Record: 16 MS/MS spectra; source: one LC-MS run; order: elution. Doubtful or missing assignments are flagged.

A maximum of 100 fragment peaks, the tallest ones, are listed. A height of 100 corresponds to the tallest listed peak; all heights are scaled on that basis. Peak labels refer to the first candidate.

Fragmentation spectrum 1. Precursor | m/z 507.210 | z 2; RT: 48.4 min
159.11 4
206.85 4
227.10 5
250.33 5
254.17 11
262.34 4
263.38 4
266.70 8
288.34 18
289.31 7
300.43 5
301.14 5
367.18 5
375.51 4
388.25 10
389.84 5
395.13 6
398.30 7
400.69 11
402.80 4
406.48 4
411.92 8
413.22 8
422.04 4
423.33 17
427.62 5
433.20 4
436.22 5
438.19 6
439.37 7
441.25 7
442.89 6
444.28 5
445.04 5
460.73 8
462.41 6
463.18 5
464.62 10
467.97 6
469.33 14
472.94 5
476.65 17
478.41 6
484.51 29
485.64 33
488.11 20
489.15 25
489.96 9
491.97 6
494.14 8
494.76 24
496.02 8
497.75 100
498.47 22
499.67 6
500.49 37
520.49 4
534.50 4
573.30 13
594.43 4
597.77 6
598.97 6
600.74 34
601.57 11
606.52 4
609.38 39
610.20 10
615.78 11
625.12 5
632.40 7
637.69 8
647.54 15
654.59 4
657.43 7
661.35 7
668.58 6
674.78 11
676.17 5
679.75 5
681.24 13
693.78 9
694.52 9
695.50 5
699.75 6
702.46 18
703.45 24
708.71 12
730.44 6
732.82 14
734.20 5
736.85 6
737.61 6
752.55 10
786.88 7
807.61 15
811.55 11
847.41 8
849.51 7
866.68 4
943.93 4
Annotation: 262.34 y2 +DK | 647.54 y6 | 807.61 y7 +C(cam) | 367.18 b2 +(carb)-YC(cam) | 438.19 b3 +A | 681.24 b5 +GW | 752.55 b6 +A | 497.75 p-18^2 | 159.11 imm(W)
ID: (carb)-YC(cam)AGWADK
Estimated confidence: 40%

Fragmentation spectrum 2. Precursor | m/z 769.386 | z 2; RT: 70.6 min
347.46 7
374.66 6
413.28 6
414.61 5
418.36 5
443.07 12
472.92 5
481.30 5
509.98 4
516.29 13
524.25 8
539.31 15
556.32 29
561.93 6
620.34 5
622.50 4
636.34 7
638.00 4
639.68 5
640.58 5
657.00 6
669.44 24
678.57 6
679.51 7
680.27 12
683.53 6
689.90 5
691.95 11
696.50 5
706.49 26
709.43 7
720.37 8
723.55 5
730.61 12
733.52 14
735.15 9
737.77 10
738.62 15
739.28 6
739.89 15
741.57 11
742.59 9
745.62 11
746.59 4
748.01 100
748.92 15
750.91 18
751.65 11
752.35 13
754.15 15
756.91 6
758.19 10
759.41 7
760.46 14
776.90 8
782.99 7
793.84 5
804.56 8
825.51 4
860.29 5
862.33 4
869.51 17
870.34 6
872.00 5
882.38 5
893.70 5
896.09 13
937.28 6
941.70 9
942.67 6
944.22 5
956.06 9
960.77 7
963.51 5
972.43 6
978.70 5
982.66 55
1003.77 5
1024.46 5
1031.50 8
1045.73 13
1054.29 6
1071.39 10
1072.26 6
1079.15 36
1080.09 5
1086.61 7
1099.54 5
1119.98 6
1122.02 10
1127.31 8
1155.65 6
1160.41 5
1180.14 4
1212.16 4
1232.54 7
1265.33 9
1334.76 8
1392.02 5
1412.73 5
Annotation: 706.49 y8 | 869.51 y9 +Y | 982.66 y10 +L | 556.32 b4 | 669.44 b5 +L | 1334.76 b12 | 804.56 a6 | 760.46 p-18^2 | 870.34 y9 iso1
ID: (carb)-FDHILYTGSTGVGK
Estimated confidence: 80%

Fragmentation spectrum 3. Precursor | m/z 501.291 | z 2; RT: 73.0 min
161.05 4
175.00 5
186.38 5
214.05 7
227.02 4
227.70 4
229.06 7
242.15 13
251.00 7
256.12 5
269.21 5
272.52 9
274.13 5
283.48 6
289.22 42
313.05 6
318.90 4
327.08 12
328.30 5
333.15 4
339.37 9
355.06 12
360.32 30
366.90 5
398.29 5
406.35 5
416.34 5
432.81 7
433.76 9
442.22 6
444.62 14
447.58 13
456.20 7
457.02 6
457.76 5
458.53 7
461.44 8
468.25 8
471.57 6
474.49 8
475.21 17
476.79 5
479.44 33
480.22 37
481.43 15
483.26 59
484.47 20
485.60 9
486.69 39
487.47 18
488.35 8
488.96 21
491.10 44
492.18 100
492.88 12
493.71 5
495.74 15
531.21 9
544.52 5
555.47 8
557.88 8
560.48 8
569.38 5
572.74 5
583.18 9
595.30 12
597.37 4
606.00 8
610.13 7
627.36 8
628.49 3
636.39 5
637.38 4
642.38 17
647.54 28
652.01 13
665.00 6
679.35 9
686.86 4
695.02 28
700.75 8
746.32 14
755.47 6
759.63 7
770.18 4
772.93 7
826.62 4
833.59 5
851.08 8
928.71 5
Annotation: 289.22 y3 +GGR | 360.32 y4 +A | 560.48 y6 +LS | 647.54 y7 +S | 746.32 y8 +V | 256.12 b2 +(carb)-VL | 355.06 b3 +V | 442.22 b4 +S | 555.47 b5 +L | 642.38 b6 +S | 492.18 p-18^2
ID: (carb)-VLVSLSAGGR
Estimated confidence: 85%
Formula: C42H76N14O14; Backbone bonds with an ion: 6 of 9; Protein: Annexin A4 (ANXA4, P09525); Residues: 151-160; Organism: Homo sapiens; Order not fixed by the main ion series: V1-L2, G8-R10

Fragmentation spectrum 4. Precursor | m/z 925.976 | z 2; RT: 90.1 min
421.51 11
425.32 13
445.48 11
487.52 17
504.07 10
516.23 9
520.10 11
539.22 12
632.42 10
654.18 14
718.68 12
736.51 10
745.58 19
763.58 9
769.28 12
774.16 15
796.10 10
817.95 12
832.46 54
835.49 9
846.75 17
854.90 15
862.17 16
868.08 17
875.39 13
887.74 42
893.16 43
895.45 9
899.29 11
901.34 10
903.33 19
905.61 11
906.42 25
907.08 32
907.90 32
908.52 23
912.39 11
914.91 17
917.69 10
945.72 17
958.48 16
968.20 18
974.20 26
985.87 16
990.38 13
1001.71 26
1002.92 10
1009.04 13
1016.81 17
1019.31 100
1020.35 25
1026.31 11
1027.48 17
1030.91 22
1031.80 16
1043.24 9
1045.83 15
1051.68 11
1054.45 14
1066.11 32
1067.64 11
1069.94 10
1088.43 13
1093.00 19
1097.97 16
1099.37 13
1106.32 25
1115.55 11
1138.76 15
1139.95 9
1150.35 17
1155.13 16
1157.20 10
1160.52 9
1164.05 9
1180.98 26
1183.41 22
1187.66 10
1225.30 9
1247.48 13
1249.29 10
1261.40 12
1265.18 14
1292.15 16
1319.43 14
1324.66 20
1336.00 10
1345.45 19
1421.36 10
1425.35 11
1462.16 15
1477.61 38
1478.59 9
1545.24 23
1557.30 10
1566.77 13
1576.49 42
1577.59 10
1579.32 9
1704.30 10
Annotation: 832.46 y7 | 1115.55 y10 +VAI | 520.10 b4 | 835.49 b7 +SEV | 906.42 b8 +A | 1019.31 b9 +I | 1106.32 b10 +S | 1477.61 b13 +EEL | 1576.49 b14 +V | 1088.43 b10-18 | 1020.35 b9 iso1 | 1478.59 b13 iso1 | 1577.59 b14 iso1
ID: (carb)-AYLESEVAISEELVQK
Estimated confidence: 90%
Formula: C81H131N19O30; Backbone bonds with an ion: 8 of 15; Protein: Reticulon-4 (RTN4, Q9NQC3); Residues: 1075-1090; Organism: Homo sapiens; Order not fixed by the main ion series: A1-E4, S5-E6, E11-L13, Q15-K16

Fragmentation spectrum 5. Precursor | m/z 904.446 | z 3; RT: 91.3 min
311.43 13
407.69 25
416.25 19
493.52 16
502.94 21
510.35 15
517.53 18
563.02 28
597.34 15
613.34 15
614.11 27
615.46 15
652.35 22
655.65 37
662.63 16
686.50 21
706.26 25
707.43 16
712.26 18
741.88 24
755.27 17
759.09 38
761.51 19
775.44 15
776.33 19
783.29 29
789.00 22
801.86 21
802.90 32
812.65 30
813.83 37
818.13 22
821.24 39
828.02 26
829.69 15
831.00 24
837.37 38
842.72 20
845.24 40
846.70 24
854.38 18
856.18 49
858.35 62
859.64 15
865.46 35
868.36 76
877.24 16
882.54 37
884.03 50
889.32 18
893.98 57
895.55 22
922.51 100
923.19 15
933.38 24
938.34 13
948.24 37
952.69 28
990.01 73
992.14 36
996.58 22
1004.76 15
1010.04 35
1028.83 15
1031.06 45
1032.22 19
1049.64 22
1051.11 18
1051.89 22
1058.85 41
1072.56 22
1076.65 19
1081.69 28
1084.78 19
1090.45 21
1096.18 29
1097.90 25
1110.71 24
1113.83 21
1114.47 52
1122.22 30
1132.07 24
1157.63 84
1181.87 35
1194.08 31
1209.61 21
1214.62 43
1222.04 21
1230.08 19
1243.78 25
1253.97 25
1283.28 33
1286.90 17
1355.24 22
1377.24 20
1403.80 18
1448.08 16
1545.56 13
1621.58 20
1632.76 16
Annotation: 996.58 y9 | 922.51 y18^2 | 1114.47 y23^2 | 1157.63 y24^2 +S | 613.34 b7 | 755.27 b9 +AA | 868.36 b10 +L | 1072.56 b12 +GF | 761.51 b17^2 | 858.35 b19^2 +HG | 1283.28 b27^2 | 893.98 y17^2 or b20^2
ID: (carb)-LGALSGAAALGFASYGAHGAQFPDAYGK
Estimated confidence: 40%

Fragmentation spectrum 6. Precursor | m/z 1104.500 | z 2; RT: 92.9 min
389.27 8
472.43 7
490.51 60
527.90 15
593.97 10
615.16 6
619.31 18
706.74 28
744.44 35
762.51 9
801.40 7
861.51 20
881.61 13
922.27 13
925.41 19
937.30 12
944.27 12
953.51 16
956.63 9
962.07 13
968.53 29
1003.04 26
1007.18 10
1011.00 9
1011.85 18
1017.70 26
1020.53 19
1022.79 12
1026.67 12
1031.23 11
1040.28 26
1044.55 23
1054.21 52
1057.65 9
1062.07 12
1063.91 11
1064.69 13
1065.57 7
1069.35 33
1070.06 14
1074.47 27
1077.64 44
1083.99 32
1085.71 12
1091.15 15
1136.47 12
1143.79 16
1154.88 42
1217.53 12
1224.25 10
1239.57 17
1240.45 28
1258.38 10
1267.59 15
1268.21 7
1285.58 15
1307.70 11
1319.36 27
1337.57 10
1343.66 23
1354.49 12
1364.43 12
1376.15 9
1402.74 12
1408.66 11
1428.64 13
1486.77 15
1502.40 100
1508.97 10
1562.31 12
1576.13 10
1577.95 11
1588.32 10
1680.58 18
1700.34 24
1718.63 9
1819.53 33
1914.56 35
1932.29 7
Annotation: 389.27 y3 +LTR | 490.51 y4 +T | 619.31 y5 +E | 968.53 y8 +DFS | 1154.88 y10 +GE | 1680.58 y14 | 962.07 y16^2 +IE | 1026.67 y17^2 +E | 615.16 b5 | 762.51 b6 +F | 925.41 b7 +Y | 1054.21 b8 +E | 1240.45 b10 +GE | 1502.40 b12 +DF | 1718.63 b14 +SE | 1819.53 b15 +T | 472.43 y4-18 | 1136.47 y10-18 | 1428.64 y12-18 | 744.44 b6-18 | 1337.57 b11-18
ID: (carb)-IEIESFYEGEDFSETLTR
Estimated confidence: 90%
Formula: C97H142N22O37; Backbone bonds with an ion: 12 of 17; Protein: Endoplasmic reticulum chaperone BiP (HSPA5, P11021); Residues: 307-324; Organism: Homo sapiens; Order not fixed by the main ion series: I3-E4, G9-E10, D11-F12, L16-R18

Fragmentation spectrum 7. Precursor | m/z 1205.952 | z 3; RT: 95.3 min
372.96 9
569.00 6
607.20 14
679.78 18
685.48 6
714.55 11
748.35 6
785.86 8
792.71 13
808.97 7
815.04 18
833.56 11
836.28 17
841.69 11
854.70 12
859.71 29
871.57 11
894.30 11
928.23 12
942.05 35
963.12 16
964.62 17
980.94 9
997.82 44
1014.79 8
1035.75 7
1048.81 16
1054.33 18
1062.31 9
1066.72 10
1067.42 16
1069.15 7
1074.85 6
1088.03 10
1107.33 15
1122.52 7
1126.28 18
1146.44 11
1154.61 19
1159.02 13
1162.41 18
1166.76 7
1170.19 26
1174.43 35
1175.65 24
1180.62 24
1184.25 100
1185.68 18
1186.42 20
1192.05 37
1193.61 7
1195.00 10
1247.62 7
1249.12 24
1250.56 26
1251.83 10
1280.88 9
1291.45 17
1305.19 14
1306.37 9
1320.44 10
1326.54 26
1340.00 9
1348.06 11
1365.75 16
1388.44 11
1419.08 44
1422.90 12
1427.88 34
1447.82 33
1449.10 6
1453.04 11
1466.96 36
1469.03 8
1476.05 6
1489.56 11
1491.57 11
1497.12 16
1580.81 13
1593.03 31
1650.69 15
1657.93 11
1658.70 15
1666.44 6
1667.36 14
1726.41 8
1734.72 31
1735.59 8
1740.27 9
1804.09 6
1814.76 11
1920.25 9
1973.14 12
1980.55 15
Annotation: 607.20 y5 | 833.56 y7 +LI | 964.62 y8 +M | 1035.75 y9 +A | 1122.52 y10 +S | 1193.61 y11 +A | 1250.56 y12 +G | 1365.75 y13 +D | 1466.96 y14 +T | 1340.00 y26^2 | 1388.44 y27^2 +P | 1666.44 y32^2 | 841.69 b7 | 1126.28 b21^2 | 1247.62 b24^2 +DGA | 1291.45 b25^2 +S | 1326.54 b26^2 +A | 1449.10 b28^2 +ML | 942.05 y18-18^2 | 1170.19 y23-18^2 | 1066.72 b20-18^2 | 1726.41 b33-18^2 | 685.48 a6 | 679.78 b12^2 or b19^3
ID: (carb)-LKPAFIKPYGTVTAANSSFLTDGASAMLIMAEEK
Estimated confidence: 75%

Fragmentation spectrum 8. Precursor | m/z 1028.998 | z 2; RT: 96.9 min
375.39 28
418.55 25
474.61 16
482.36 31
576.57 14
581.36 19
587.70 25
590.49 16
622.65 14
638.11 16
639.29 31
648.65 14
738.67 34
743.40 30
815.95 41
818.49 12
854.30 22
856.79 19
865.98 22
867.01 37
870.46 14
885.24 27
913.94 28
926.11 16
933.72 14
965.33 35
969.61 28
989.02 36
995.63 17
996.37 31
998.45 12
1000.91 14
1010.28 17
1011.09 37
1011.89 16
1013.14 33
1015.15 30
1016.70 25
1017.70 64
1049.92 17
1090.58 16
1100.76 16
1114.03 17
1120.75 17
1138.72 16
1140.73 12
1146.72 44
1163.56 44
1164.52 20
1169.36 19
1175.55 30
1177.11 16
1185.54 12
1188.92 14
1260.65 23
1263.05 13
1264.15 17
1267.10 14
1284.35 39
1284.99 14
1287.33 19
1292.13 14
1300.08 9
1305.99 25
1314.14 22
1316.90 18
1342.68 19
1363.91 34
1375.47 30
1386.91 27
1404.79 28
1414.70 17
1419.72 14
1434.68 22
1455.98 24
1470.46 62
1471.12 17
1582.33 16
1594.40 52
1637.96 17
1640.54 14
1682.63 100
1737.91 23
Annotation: none made
ID: not identified

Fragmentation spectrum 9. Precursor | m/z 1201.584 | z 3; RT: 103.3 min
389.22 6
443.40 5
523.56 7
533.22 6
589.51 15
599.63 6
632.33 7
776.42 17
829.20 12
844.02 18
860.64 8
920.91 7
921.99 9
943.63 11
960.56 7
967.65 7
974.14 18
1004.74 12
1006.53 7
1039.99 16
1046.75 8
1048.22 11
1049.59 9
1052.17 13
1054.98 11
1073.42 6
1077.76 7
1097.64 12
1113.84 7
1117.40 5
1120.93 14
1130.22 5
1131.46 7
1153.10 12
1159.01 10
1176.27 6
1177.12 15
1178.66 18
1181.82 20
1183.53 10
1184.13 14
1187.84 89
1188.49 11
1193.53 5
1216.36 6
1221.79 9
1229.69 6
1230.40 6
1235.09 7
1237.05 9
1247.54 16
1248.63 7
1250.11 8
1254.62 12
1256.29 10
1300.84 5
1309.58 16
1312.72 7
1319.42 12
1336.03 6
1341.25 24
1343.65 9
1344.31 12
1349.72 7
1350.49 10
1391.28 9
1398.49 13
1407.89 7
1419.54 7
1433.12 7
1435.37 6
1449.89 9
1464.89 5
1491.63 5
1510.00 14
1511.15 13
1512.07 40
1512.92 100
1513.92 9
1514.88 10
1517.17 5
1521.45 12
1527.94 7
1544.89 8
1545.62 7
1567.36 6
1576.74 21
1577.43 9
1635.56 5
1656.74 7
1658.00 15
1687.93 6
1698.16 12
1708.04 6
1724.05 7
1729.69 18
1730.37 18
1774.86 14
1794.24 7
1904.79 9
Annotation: 389.22 y3 +LEK | 1247.54 y11 | 1510.00 y13 +YV | 1656.74 y14 +F | 1176.27 y20^2 | 1512.07 y26^2 | 1576.74 y27^2 +K | 1658.00 y28^2 +Y | 974.14 b17^2 | 1178.66 b20^2 +FYV | 1349.72 b23^2 +QDV | 1464.89 b25^2 +ET | 1153.10 b30^3 | 1229.69 y11-18 | 1567.36 y27-18^2 | 776.42 y7 or b7 | 829.20 y14^2 or b21^3 | 1248.63 y11 iso1 | 1511.15 y13 iso1
ID: (carb)-SASYKPVFVTEITDDLHFYVQDVETGTQLEK
Estimated confidence: 30%

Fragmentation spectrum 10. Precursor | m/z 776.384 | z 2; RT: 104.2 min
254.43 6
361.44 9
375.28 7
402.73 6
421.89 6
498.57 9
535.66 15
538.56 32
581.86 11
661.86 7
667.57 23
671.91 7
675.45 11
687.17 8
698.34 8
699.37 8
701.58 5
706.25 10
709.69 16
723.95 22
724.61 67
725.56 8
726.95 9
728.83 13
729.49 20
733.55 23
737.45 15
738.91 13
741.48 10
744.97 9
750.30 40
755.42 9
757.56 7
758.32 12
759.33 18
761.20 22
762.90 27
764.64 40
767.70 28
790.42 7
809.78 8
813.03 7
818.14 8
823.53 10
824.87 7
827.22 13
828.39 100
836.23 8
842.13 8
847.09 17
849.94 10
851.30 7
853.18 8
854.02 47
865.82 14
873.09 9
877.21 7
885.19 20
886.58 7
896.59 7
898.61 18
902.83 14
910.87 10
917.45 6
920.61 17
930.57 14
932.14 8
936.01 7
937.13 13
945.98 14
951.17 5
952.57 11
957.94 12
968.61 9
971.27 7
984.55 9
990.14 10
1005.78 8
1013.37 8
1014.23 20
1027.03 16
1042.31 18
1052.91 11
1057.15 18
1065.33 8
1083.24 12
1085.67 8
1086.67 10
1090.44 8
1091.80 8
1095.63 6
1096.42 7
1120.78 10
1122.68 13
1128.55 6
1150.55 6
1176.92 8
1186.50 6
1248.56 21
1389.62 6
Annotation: 375.28 y3 +AER | 538.56 y4 +Y | 724.61 y6 +GE | 823.53 y7 +V | 1122.68 y9 +WI | 729.49 b6 | 828.39 b7 +V | 1248.56 b11 | 706.25 y6-18 | 725.56 y6 iso1
ID: (carb)-AAMIWIVGEYAER
Estimated confidence: 90%
Formula: C70H106N18O20S; Backbone bonds with an ion: 6 of 12; Order not fixed by the main ion series: A1-I4, W5-I6, G8-E9, E12-R13

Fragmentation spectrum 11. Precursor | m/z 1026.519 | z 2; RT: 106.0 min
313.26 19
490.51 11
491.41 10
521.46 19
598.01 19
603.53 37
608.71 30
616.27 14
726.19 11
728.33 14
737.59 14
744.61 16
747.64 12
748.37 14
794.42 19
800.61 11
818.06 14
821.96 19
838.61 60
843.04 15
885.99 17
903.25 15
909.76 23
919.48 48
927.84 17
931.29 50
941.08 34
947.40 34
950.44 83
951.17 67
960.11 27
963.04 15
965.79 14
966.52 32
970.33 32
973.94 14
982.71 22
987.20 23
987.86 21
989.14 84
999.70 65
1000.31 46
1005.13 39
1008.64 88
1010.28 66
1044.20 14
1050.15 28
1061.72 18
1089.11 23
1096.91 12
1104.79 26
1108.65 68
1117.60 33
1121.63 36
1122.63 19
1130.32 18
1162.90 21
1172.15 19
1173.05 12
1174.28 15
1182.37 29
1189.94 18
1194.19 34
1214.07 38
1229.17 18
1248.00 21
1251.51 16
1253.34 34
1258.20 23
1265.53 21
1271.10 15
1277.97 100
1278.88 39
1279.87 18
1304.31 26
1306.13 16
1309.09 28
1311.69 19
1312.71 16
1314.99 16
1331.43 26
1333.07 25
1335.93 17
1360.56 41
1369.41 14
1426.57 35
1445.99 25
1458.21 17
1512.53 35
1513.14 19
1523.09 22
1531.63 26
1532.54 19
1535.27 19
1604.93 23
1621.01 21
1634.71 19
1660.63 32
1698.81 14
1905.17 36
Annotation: 521.46 y4 | 737.59 y6 +ES | 838.61 y7 +T | 1008.64 y9 +GI | 1121.63 y10 +L | 616.27 b6 | 931.29 b9 +MAI | 1531.63 b15 | 313.26 b3-18 | 1122.63 y10 iso1 | 1532.54 b15 iso1
ID: (carb)-EGTIGDMAILGITESFQVK
Estimated confidence: 85%
Formula: C89H146N22O31S; Backbone bonds with an ion: 6 of 18; Protein: T-complex protein 1 subunit beta (CCT2, P78371); Residues: 482-500; Organism: Homo sapiens; Order not fixed by the main ion series: E1-D6, M7-I9, G11-I12, E14-S15, F16-K19

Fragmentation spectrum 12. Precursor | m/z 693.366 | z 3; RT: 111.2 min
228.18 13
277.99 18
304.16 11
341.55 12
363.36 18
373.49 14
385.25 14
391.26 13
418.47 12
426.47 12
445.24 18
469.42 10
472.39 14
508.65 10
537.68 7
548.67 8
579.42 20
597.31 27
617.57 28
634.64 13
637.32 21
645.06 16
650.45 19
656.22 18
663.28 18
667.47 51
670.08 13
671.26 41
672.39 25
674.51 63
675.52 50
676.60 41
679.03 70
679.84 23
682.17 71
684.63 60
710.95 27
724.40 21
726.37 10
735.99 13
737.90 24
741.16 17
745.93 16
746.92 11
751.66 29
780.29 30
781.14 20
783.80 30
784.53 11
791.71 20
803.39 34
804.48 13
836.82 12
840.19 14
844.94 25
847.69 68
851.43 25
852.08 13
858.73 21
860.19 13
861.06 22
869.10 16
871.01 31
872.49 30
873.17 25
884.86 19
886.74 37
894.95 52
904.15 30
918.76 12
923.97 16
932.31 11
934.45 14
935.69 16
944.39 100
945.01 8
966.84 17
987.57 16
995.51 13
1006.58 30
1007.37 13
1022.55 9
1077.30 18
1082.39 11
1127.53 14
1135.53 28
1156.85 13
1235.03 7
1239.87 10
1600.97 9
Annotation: none made
ID: no peptide assigned

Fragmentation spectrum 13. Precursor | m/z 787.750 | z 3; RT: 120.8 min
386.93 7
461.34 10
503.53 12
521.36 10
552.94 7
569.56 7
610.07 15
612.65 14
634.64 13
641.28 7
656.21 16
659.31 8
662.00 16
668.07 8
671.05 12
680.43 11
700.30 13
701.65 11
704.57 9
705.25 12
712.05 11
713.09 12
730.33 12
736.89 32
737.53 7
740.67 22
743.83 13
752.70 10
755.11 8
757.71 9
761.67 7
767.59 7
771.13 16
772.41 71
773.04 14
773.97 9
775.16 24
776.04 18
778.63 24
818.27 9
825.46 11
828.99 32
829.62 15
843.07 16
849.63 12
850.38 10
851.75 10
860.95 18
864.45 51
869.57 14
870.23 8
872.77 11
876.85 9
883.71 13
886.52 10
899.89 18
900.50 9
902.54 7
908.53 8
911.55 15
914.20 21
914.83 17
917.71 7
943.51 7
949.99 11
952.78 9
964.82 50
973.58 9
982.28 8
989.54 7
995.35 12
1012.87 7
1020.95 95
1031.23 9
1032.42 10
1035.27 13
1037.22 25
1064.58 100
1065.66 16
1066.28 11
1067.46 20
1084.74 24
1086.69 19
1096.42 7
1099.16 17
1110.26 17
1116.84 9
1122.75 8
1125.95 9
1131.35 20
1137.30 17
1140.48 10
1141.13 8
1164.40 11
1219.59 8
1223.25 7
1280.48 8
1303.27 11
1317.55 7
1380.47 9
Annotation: 705.25 y7 | 818.27 y8 +L | 752.70 y15^2 | 1110.26 y21^2 | 989.54 b8 | 680.43 b12^2 | 736.89 b13^2 +L | 772.41 b14^2 +A | 828.99 b15^2 +L | 864.45 b16^2 +A | 899.89 b17^2 +A | 964.82 b18^2 +E | 1020.95 b19^2 +I | 1064.58 b20^2 +S
ID: (carb)-VFPDKEVMLDAALALAAEISSK
Estimated confidence: 85%
Formula: C105H173N25O34S; Backbone bonds with an ion: 12 of 21; Protein: Delta(3,5)-Delta(2,4)-dienoyl-CoA isomerase, mitochondrial (ECH1, Q13011); Residues: 246-267; Organism: Homo sapiens; Order not fixed by the main ion series: F2-V7, L9-A12, S21-K22

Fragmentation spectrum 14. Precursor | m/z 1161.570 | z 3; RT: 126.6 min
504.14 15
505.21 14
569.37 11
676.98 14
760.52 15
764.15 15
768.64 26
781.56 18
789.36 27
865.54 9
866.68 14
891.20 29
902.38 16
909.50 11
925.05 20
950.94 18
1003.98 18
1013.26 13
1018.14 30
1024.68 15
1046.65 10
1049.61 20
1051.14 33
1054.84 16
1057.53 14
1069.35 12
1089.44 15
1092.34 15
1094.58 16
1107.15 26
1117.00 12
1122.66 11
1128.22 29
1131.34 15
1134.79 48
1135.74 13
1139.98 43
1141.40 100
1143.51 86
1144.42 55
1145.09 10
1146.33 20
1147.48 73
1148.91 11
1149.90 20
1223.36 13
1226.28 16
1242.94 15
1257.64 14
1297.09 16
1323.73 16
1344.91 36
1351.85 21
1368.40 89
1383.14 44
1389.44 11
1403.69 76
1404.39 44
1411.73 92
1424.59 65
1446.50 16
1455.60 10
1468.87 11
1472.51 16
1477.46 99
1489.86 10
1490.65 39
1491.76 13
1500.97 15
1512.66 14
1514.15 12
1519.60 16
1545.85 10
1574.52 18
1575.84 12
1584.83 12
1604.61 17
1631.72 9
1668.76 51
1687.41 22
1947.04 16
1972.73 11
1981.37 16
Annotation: 504.14 y4 | 865.54 y7 +TFL | 1141.40 y9 +YI | 768.64 y12^2 +HQE | 925.05 y15^2 +ALE | 1139.98 y19^2 | 760.52 y19^3 | 1368.40 y23^2 | 1403.69 y24^2 +A | 1477.46 y25^2 +F | 1584.83 y27^2 +NT | 1446.50 b13 | 1107.15 b20^2 | 1490.65 b26^2 | 1668.76 b29^2 +EDL | 1424.59 b25-18^2 | 1545.85 b27-18^2
ID: (carb)-GVDNTFADELVELSTALEHQEYITFLEDLK
Estimated confidence: 35%

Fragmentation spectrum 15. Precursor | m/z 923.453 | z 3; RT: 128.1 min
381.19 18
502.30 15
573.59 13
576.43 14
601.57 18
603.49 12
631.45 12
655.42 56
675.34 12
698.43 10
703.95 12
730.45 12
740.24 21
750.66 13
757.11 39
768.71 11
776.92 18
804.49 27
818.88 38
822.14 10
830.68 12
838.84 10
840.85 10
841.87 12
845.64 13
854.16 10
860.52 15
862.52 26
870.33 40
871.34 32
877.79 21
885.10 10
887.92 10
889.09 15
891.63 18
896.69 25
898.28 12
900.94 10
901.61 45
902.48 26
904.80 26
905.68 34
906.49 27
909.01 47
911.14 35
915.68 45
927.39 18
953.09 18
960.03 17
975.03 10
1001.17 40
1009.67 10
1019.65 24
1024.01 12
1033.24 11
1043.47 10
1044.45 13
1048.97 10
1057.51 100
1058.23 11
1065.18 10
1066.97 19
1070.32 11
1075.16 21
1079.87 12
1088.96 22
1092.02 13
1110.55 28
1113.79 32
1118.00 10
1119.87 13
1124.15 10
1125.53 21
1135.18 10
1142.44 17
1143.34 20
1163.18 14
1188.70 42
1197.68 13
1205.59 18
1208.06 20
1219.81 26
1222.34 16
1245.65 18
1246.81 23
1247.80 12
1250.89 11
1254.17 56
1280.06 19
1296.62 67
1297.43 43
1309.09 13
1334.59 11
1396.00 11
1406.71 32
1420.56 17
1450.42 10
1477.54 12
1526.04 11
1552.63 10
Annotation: 655.42 y5 | 915.68 y7 +FI | 1197.68 y21^2 | 1406.71 b13 | 703.95 b13^2 | 1001.17 b18^2 | 1057.51 b19^2 +I | 1188.70 b21^2 +DF | 1254.17 b22^2 +M
ID: (carb)-IMSLVDPNHSGLVTFQAFIDFMSR
Estimated confidence: 35%

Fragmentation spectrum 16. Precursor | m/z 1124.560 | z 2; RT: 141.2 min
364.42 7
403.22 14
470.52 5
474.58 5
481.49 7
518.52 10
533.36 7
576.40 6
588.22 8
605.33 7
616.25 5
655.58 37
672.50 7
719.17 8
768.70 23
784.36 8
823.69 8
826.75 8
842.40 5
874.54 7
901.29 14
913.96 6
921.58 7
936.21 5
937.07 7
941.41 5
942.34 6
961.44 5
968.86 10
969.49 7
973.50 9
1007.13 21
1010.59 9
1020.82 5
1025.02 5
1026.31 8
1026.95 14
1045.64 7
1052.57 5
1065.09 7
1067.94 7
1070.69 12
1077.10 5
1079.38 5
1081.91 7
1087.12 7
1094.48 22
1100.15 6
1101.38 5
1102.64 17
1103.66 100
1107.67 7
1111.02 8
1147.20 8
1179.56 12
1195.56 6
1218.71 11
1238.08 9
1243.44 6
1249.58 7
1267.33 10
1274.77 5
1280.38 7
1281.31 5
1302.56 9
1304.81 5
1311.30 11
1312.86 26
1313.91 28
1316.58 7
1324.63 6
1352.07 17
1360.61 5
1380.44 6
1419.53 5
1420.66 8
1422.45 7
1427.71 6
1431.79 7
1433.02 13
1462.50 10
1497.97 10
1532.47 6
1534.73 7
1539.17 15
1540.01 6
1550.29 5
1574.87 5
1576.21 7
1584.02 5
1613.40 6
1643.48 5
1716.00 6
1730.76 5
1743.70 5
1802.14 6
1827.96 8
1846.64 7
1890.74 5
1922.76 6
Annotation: 518.52 y4 | 655.58 y5 +H | 768.70 y6 +L | 968.86 y8 +TV | 1312.86 y11 +ALC(cam) | 403.22 b3 +(carb)-FLV | 605.33 b5 +MA | 1827.96 y16-18 | 1102.64 b10-18 | 1103.66 b10-17
ID: (carb)-FLVMASEDALC(cam)TVLHLTER
Estimated confidence: 85%
Formula: C97H158N26O31S2; Backbone bonds with an ion: 7 of 18; Protein: Stalled ribosome sensor GCN1 (GCN1, Q92616); Residues: 530-548; Organism: Homo sapiens; Order not fixed by the main ion series: F1-V3, M4-A5, S6-D8, A9-C11, T12-V13, L16-R19

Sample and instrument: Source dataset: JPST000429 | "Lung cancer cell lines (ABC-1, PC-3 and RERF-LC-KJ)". Source species: Homo sapiens. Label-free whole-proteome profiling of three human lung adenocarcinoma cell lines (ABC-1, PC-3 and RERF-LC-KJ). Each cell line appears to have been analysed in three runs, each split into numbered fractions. Sample details: strain: PC-3; material: cells; health: lung adenocarcinoma. Digestion: trypsin. MS/MS on LTQ Orbitrap, fragmentation by CID. Fragment masses are of low resolution, good to about 0.5 m/z.